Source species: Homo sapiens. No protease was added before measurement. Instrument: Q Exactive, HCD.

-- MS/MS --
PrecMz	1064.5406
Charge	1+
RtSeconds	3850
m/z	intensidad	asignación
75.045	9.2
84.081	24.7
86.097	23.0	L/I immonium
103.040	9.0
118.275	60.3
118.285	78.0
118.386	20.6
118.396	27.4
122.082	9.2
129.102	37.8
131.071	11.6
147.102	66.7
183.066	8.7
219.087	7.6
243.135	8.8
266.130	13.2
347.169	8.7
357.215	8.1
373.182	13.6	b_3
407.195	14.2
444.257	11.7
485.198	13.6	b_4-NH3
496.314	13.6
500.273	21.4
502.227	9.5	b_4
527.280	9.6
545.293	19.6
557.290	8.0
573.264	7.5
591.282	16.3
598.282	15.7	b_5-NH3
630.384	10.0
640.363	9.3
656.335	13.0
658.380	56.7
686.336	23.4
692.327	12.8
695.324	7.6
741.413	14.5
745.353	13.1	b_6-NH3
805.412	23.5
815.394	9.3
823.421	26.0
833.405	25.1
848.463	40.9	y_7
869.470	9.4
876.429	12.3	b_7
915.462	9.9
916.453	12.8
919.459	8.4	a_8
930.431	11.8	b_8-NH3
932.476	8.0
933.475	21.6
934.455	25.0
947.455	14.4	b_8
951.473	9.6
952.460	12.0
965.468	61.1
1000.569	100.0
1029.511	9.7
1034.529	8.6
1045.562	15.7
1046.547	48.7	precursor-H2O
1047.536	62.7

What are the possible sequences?
SERELFNAV, 0.99

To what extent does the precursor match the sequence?
Expected m/z 1064.5371; deviation +3.3 ppm.

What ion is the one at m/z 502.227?
Peak at m/z 502.227, assigned b_4: the first 4 residues (SERE), charge 1+.

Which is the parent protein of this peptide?
Serine/threonine-protein kinase RIO3 (RIOK3, O14730), residues 460 to 468.